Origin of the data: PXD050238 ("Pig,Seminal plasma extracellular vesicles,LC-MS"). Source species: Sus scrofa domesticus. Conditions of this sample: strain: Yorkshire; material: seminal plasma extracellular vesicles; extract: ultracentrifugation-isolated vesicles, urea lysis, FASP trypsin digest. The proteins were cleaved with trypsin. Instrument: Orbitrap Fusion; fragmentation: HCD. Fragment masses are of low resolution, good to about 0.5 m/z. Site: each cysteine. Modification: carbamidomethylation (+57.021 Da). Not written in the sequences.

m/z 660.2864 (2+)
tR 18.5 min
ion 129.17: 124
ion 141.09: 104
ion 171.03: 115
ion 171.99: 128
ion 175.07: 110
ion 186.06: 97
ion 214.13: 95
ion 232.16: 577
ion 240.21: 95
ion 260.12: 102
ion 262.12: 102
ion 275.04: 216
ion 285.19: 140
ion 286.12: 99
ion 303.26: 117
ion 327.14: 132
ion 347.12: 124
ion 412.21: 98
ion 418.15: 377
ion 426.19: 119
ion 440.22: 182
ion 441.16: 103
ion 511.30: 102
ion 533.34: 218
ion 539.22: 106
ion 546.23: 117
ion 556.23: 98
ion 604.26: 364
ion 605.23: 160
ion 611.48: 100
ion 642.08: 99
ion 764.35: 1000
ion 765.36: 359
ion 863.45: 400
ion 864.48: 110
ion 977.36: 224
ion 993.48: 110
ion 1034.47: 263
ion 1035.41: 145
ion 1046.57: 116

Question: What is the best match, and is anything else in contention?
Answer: GDLGNVCADADGR
Estimated confidence: 99%

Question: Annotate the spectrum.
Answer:
175.07	y(1)
214.13	y(2)-H2O
232.16	y(2)
347.12	y(3)
418.15	y(4)
440.22	b(5)-NH3
533.34	y(5)
539.22	b(6)-NH3
556.23	b(6)
604.26	y(6)
605.23	y(6) isotope
764.35	y(7)
765.36	y(7) isotope
863.45	y(8)
864.48	y(8) isotope
977.36	y(9)
1034.47	y(10)
1035.41	y(10) isotope

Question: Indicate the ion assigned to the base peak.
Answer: mz=764.35; ion=y(7); description=the last 7 residues (CADADGR), charge 1+

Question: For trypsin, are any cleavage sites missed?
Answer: Missed sites: 0.

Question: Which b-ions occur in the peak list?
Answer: b6.

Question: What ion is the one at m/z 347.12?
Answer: Ion: y(3). m/z: 347.12. Corresponds to the last 3 residues (DGR), charge 1+.